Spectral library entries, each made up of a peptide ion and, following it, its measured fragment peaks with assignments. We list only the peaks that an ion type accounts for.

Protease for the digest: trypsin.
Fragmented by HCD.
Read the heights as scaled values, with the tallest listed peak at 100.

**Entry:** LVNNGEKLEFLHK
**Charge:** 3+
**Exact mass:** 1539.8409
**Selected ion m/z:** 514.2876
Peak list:
110.0717 | 49 (H immonium)
120.0810 | 8 (F immonium)
129.1025 | 30 (y(1)-H2O)
130.0866 | 8 (y(1)-NH3)
147.1129 | 13 (y(1))
185.1651 | 100 (a(2))
213.1598 | 19 (b(2))
214.1190 | 5 (internal VN)
229.0936 | 11 (internal NN)
251.1508 | 5 (internal LH)
266.1615 | 18 (y(2)-H2O)
284.1719 | 29 (y(2))
286.1151 | 4 (internal NNG)
301.1146 | 4 (internal NGE)
390.2024 | 4 (internal LEF)
397.2557 | 5 (y(3))
415.1576 | 4 (internal NNGE)
544.3251 | 10 (y(4))
599.3207 | 4 (y(10)-NH3++)
607.8306 | 4 (y(10)++)
655.3551 | 5 (y(5)-H2O)
655.8469 | 5 (y(11)-H2O++)
656.3392 | 12 (y(5)-NH3)
664.8517 | 12 (y(11)++)
673.3655 | 15 (y(5))
714.3865 | 7 (y(12)++)
768.4394 | 4 (y(6)-H2O)
786.4510 | 23 (y(6))
914.5504 | 8 (y(7))
1100.6110 | 8 (y(9))
How sure: 99%

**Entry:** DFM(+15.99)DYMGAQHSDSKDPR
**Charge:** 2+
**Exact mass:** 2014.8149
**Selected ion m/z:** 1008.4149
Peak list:
175.1193 | 9 (y(1))
235.1081 | 1 (a(2))
254.1616 | 2 (y(2)-H2O)
255.1454 | 3 (y(2)-NH3)
263.0700 | 1 (internal M(+15.99)D)
263.1029 | 2 (b(2))
272.1720 | 100 (y(2))
410.1382 | 1 (b(3))
525.1656 | 4 (b(4))
602.3270 | 3 (y(5))
688.2279 | 1 (b(5))
804.3823 | 2 (y(7))
941.4444 | 2 (y(8))
1069.5060 | 1 (y(9))
1197.5624 | 3 (y(11))
1328.6060 | 2 (y(12))
1565.6383 | 1 (b(14)-CH4SO)
1680.6619 | 6 (b(15)-CH4SO)
1726.6376 | 1 (b(15)-H2O)
1727.6439 | 2 (b(15)-NH3)
1744.6604 | 5 (b(15))
How sure: 99%

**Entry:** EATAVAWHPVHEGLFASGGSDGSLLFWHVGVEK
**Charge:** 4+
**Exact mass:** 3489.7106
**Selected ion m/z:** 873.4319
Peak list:
110.0717 | 43 (H immonium)
120.0812 | 68 (F immonium)
129.1027 | 31 (y(1)-H2O)
130.0865 | 28 (y(1)-NH3)
147.1130 | 41 (y(1))
159.0918 | 46 (W immonium)
173.0924 | 72 (a(2))
183.0767 | 41 (b(2)-H2O)
201.0873 | 47 (b(2))
201.1235 | 33 (internal SL)
229.1184 | 22 (internal VE)
258.1451 | 23 (y(2)-H2O)
276.1561 | 22 (y(2))
284.1247 | 57 (b(3)-H2O)
302.1348 | 27 (b(3))
324.1464 | 32 (internal WH)
355.1617 | 75 (b(4)-H2O)
373.1720 | 34 (b(4))
395.1834 | 20 (internal AWH)
432.2463 | 65 (y(4))
454.2313 | 35 (b(5)-H2O)
471.2147 | 20 (internal FWH)
472.2421 | 22 (b(5))
531.3157 | 53 (y(5))
668.3734 | 86 (y(6))
684.3289 | 17 (b(13)-H2O++)
693.3337 | 19 (b(13)++)
854.4550 | 97 (y(7))
887.9392 | 21 (y(17)++)
923.4635 | 16 (y(18)++)
1001.5209 | 100 (y(8))
1114.6112 | 67 (y(9))
1123.5154 | 23 (b(23)-H2O++)
1227.6943 | 19 (y(10))
1371.7391 | 25 (y(12))
How sure: 99%